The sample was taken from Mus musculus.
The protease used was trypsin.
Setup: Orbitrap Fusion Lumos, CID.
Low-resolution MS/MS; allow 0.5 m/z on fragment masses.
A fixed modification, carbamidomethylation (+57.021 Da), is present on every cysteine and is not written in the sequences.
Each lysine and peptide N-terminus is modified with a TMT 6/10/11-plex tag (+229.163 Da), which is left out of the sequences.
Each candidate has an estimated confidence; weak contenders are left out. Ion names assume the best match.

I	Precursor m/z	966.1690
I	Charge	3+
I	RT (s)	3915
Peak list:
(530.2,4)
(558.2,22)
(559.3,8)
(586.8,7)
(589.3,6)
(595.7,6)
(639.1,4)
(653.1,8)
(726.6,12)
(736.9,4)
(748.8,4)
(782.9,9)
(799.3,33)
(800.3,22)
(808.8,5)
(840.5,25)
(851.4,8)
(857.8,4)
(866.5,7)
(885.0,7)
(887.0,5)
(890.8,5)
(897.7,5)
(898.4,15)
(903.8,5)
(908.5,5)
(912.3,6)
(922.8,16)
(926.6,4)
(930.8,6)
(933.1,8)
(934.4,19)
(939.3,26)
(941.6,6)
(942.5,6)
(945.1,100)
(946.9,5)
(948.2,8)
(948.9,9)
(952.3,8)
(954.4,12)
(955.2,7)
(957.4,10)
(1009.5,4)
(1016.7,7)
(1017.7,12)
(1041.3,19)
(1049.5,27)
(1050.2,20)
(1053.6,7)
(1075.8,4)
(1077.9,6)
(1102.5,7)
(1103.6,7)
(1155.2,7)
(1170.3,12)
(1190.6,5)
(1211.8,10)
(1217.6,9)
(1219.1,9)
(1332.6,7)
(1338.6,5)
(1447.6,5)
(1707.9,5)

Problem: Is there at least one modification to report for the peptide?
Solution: Yes: oxidation on M11.

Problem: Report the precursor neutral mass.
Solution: Subtract 1.00728 from the m/z and multiply the result by 3: 2895.485 Da.

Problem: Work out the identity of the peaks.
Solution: 589.3 -> y5 | 799.3 -> y7 | 1102.5 -> y10 | 1217.6 -> y11 | 1332.6 -> y12 | 922.8 -> y16^2 | 1170.3 -> y21^2 | 558.2 -> b3 | 851.4 -> b6 | 952.3 -> b7 | 1053.6 -> b8 | 1190.6 -> b9 | 726.6 -> b11^2 | 782.9 -> b12^2 | 840.5 -> b13^2 | 898.4 -> b14^2 | 941.6 -> b15^2 | 1049.5 -> b17^2 | 934.4 -> b7-18 | 530.2 -> a3 | 559.3 -> b3 13C | 800.3 -> y7 13C

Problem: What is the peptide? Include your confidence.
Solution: QSLPPVTTHNM[Oxidation]IDDSTDPILSTIR
Chance of being right: 0.99

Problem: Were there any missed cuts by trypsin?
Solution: There are none.

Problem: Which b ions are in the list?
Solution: b3, b6, b7, b8, b9, b11, b12, b13, b14, b15 and b17.

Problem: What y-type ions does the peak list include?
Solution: y5, y7, y10, y11, y12, y16 and y21.